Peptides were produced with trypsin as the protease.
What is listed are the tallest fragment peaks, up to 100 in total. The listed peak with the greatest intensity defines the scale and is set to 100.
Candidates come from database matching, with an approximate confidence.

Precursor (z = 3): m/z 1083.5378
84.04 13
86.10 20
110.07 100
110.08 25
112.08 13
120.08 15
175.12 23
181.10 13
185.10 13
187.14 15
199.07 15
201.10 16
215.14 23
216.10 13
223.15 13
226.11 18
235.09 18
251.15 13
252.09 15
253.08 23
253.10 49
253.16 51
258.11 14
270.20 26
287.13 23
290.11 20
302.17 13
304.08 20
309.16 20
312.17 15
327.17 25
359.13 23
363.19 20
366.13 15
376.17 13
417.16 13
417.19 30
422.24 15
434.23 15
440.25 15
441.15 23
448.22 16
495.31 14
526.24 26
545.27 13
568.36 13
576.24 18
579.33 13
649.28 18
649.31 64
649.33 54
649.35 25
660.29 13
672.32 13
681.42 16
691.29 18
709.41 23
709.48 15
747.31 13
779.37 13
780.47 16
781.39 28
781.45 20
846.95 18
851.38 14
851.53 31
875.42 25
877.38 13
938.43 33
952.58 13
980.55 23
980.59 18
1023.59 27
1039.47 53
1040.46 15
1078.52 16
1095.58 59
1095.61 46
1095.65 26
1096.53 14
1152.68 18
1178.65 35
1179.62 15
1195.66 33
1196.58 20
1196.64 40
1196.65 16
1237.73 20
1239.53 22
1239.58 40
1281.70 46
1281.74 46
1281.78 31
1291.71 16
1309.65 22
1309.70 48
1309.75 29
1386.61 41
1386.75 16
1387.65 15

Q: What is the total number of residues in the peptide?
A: The peptide is 30 residues long.

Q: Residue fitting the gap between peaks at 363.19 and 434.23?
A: The gap equals 71.04 and corresponds to alanine (A), which has a residue mass of 71.04.

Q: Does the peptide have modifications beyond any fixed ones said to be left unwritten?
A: Nope.

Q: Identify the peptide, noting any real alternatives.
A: IRPQTIAAEDTLHDMGIFSITSSDSQAMGR (confidence 0.99)

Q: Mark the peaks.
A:
175.12,y1
363.19,y3
434.23,y4
649.31,y6
851.38,y8
938.43,y9
1039.47,y10
1239.58,y12
1386.61,y13
270.20,b2
495.31,b4
709.41,b6
780.47,b7
851.53,b8
980.55,b9
1095.58,b10
1196.64,b11
1309.70,b12
781.39,b14^2
846.95,b15^2
875.42,b16^2
417.19,y4-NH3
545.27,y5-NH3
747.31,y7-NH3
253.16,b2-NH3
579.33,b5-NH3
1078.52,b10-NH3
1178.65,b11-H2O
1179.62,b11-NH3
1291.71,b12-H2O
1096.53,b20-H2O^2
952.58,a9
1281.74,a12
187.14,internal-TI-CO
215.14,internal-TI
216.10,internal-SQ
251.15,internal-LH
302.17,internal-SIT
309.16,internal-PQT-H2O
327.17,internal-PQT
440.25,internal-PQTI
84.04,Imm-E-H2O
86.10,Imm-L/I
110.07,Imm-H
120.08,Imm-F
1040.46,y10+i

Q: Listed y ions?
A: y1, y3, y4, y6, y8, y9, y10, y12 and y13.

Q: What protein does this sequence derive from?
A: Urease subunit beta (ureB, P69996, Helicobacter pylori), residues 339 to 368.

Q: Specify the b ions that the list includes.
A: b2, b4, b6, b7, b8, b9, b10, b11, b12, b14, b15 and b16.